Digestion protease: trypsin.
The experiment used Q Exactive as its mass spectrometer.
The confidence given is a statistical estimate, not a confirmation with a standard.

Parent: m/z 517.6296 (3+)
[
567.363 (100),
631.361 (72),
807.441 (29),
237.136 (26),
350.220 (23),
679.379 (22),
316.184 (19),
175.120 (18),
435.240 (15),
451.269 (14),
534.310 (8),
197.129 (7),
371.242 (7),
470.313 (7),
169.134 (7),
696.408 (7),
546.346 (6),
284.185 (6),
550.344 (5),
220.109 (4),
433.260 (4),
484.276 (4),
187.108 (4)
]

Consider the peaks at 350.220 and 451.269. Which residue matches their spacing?
The gap comes to 101.049. The residue that fits is threonine (T), residue mass 101.048.

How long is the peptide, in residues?
13 residues in total.

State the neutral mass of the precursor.
Applying (m/z − 1.00728) × 3 yields 1549.867 Da.

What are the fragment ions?
567.363 is y5-CH4SO | 631.361 is y5 | 807.441 is b7 | 237.136 is b2 | 350.220 is b3 | 679.379 is b6 | 316.184 is y5 2+ | 175.120 is y1 | 435.240 is y3 | 451.269 is b4 | 534.310 is y4 | 197.129 is internal PV | 371.242 is y3-CH4SO | 470.313 is y4-CH4SO | 169.134 is internal PV-CO | 546.346 is b5-H2O | 284.185 is y5-CH4SO 2+ | 433.260 is b4-H2O

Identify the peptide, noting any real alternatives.
VHLTLDQLPVLM[Oxidation]R [high, 99%]

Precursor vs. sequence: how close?
The calculated m/z equals 517.6290; accordingly, the error equals +1.2 ppm.

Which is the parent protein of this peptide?
Transmembrane 9 superfamily member (THAPSDRAFT_40496, B8C0G6, Thalassiosira pseudonana), residues 201 to 213; number of other genes with the same peptide: 1.

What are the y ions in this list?
y1, y3, y4 and y5.

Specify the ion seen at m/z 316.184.
The identity of the m/z 316.184 peak is y5 2+: the last 5 residues (PVLMR), charge 2+.